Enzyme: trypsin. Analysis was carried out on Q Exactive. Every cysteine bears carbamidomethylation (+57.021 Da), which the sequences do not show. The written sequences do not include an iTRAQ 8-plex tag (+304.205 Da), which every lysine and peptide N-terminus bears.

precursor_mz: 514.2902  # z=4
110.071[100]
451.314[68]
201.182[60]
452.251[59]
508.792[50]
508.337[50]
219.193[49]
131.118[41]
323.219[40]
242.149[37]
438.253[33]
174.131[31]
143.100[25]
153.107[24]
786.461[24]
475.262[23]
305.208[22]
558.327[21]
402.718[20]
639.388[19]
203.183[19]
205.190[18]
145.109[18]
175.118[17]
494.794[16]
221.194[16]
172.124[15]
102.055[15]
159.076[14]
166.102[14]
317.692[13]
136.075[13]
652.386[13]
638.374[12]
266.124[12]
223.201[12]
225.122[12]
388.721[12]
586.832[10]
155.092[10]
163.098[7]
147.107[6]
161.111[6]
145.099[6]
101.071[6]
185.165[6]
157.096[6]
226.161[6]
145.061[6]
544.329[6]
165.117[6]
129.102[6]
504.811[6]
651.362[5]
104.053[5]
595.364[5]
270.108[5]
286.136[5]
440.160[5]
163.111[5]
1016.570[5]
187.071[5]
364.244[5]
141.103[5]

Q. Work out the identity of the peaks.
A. 451.314 y1; 226.161 y1^2; 508.337 y2; 595.364 y3; 652.386 y4; 402.718 b4^2; 452.251 b5^2; 1016.570 b6; 508.792 b6^2; 558.327 b7^2; 586.832 b8^2; 651.362 b9^2; 317.692 y4-18^2; 286.136 internal VGE; 101.071 imm. Q; 102.055 imm. E; 110.071 imm. H; 305.208 whole tag

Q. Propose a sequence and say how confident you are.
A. HQSFVLVGETGSGK (prob. 99%)

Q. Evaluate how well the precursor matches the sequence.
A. By calculation the m/z is 514.2927, which means an error of -4.9 ppm.

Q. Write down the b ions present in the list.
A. b4, b5, b6, b7, b8 and b9.

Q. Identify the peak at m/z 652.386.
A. The ion at m/z 652.386 is y4, corresponding to the last 4 residues (GSGK), charge 1+.

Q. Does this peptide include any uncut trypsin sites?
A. It has none.